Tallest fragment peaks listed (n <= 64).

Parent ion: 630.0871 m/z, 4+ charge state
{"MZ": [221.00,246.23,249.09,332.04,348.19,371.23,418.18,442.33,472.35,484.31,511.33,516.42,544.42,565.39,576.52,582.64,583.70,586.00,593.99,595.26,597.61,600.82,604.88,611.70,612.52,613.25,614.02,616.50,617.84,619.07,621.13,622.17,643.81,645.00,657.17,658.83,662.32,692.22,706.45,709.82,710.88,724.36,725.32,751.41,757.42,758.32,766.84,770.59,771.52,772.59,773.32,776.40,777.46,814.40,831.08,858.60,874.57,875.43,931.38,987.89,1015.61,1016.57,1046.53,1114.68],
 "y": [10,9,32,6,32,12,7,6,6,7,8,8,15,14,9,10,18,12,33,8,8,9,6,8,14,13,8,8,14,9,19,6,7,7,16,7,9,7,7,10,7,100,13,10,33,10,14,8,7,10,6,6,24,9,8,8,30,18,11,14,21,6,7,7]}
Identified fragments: y4 418.18, y5 565.39, y7 751.41, y11^2 593.99, y14^2 766.84, y15^2 831.08, y16^2 874.57, y17^2 931.38, y17^3 621.13, y18^2 987.89, y18^3 658.83, y21^3 757.42, b2 249.09, b3 348.19, b5 544.42, b7 770.59, a2 221.00, y16^3 or b16-18^3 583.70, y20^3 or b20^3 724.36
Peptide matches:
#1 (pyro)-QHVPVLISEDMVGHKLGEFAATR - confident, 99%
Mods: cyclisation to pyroglutamate on the N-terminus
Chemical formula: C112H177N31O33S
Cleavages seen: 11 of 22
Measured neutral mass: 2516.319 Da
Order not fixed by the main ion series: Q1-H2, P4-V5, D10-V12, G13-L16, G17-E18, A20-R23

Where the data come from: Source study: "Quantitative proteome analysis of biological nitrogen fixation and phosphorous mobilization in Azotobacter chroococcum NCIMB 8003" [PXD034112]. The sample: organism: Azotobacter chroococcum; strain: NCIMB 8003; material: cells. Proteolytic enzyme: trypsin. Fragmentation by CID; spectra measured on Orbitrap Fusion. The fragment scans are low resolution (about ±0.5 m/z).